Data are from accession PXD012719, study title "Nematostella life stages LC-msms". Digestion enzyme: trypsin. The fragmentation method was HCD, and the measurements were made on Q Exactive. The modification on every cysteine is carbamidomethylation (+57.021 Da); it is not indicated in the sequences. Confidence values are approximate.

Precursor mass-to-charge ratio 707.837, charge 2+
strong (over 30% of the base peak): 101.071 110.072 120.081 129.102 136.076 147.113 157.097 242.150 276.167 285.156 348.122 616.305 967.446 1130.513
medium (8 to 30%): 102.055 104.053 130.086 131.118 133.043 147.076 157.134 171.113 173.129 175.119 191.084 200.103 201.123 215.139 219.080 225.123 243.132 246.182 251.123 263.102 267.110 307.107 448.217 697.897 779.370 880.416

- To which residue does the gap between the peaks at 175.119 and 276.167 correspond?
  The residue mass of threonine (T) is 101.048, which matches the gap of 101.048.

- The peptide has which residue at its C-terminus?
  R = arginine.

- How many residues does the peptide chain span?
  12 residues in total.

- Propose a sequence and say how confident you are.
  (+43.01)-LQYSTYPAGDTR, probability 90%

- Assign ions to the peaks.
  129.102,a1
285.156,b2
616.305,y6
276.167,y2
101.071,Q immonium
157.097,b1
136.076,Y immonium
967.446,b8
1130.513,y10
448.217,b3
779.370,y7
880.416,y8
175.119,y1